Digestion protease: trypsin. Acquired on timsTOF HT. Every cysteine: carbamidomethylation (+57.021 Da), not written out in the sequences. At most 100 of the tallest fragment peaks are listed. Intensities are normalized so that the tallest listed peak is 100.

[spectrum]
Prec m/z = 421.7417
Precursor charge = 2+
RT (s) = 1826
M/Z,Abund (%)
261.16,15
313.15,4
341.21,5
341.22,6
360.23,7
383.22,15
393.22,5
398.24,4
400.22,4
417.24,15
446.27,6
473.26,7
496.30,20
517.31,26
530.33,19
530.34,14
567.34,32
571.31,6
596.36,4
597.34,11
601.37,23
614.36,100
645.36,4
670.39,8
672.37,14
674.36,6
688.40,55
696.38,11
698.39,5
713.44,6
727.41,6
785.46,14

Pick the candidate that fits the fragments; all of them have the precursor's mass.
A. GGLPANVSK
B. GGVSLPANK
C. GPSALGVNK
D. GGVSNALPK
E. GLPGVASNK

Candidate C. Matched fragment ions of the b and y series: 3 for A, 4 for B, 10 for C, 3 for D and 5 for E.

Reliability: 99%
Assignments: y2 (261.16) | y3 (360.23) | y4 (417.24) | y5 (530.33) | y6 (601.37) | y7 (688.40) | y8 (785.46) | y8++ (393.22) | b4 (313.15) | b8 (696.38) | y4-NH3 (400.22) | y7-H2O (670.39)